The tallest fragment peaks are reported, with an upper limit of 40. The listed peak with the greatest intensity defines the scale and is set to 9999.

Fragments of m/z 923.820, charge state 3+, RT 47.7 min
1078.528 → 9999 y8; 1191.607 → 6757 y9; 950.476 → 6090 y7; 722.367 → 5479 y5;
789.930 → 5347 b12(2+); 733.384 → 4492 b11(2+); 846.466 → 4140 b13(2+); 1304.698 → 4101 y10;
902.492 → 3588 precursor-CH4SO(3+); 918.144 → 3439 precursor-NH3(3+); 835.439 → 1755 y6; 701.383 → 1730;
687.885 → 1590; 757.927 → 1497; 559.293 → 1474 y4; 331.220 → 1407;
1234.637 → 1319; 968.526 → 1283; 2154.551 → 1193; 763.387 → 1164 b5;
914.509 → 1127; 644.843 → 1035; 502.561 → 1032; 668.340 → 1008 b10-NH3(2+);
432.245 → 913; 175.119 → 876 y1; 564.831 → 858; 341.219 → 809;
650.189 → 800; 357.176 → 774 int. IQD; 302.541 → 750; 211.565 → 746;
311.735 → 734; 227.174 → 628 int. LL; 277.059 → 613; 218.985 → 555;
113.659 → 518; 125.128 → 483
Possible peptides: {"KYREWKVM[Oxidation]NTLLIQDIYQQQR": "90%"}
Molecular formula: C124H197N35O35S; Share of listed intensity explained: 74%; Neutral mass: 2768.438 Da

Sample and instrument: The biological source of the sample is Homo sapiens. Digest: trypsin. The experiment used HCD for fragmentation.